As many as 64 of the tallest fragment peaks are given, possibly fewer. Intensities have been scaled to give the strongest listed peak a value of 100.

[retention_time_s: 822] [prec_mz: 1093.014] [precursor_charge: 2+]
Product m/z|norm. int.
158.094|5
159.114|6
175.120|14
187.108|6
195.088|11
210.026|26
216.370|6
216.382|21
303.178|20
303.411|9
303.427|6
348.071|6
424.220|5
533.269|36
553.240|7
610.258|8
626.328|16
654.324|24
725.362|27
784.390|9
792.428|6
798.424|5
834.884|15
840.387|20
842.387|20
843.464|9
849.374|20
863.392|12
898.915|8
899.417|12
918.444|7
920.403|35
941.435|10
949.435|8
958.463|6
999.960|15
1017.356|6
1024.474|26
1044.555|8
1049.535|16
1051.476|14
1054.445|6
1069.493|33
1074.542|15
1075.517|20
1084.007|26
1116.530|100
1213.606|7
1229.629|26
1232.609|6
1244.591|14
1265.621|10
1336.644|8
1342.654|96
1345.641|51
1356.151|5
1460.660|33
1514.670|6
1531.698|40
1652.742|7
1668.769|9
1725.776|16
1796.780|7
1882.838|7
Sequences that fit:
#1 SVTTAGHADTQPVASNDTEAGR	0.99
Modified residues: none
Molecular formula: C87H141N29O37
Calculated mass: 2184.0043 Da
Share of listed intensity explained: 63%
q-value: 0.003
From protein: Putative Outer membrane protein, OmpA/MotB family (NITINOP_3176, A0A0S4L0I5)
Order not shown by the fragments: S1-V2, P12-V13, S15-D17, T18-E19, A20-G21
Peaks accounted for:
m/z 158.094: y1-NH3+
m/z 159.114: a2+
m/z 175.120: y1+
m/z 187.108: b2+
m/z 195.088: internal GH
m/z 303.178: y3+
m/z 533.269: y5+
m/z 626.328: a7+
m/z 654.324: b7+
m/z 725.362: b8+
m/z 834.884: y16++
m/z 840.387: b9+
m/z 849.374: y8+
m/z 863.392: y17++
m/z 898.915: y18++
m/z 899.417: y18++ isotope
m/z 920.403: y9+
m/z 941.435: b10+
m/z 949.435: y19++
m/z 999.960: y20++
m/z 1051.476: b11-H2O+
m/z 1069.493: b11+
m/z 1084.007: parent-H2O++
m/z 1116.530: y11+
m/z 1244.591: y12+
m/z 1265.621: b13+
m/z 1336.644: b14+
m/z 1345.641: y13+
m/z 1460.660: y14+
m/z 1514.670: y15-NH3+
m/z 1531.698: y15+
m/z 1652.742: b17+
m/z 1668.769: y16+
m/z 1725.776: y17+
m/z 1882.838: b19+

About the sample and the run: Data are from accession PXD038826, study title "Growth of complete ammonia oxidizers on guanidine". The sample analysed here came from Candidatus Nitrospira inopinata. Proteins were digested with trypsin. Fragmentation was carried out by HCD, with Q Exactive HF as the instrument.